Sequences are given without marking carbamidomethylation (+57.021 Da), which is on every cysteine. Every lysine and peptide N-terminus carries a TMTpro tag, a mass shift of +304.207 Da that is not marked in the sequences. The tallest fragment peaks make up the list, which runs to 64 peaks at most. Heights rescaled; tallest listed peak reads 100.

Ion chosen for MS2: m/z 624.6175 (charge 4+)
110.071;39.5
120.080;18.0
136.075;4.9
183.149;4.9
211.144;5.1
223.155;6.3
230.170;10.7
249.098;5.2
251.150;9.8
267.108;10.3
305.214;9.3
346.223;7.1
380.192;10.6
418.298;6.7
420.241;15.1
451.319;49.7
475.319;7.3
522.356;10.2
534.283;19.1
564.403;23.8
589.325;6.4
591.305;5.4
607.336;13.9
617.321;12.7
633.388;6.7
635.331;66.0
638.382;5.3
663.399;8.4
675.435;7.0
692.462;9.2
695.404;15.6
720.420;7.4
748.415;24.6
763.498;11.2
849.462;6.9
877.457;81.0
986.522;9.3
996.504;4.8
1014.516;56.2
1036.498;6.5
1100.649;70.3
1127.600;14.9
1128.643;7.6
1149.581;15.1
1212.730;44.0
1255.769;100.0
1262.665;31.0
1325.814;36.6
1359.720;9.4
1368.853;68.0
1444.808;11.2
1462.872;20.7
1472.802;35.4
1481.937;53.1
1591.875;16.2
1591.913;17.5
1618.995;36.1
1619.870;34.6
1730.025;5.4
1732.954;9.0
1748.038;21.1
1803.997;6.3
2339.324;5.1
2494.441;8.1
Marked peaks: -
Peptide: none found

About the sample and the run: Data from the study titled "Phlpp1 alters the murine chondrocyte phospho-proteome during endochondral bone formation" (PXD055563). organism=Mus musculus. Recorded for this sample: material: chondrocytes; extract: total protein (unenriched); fraction: 10. Peptides were generated by digestion with trypsin. Instrument for these spectra: Orbitrap Fusion Lumos.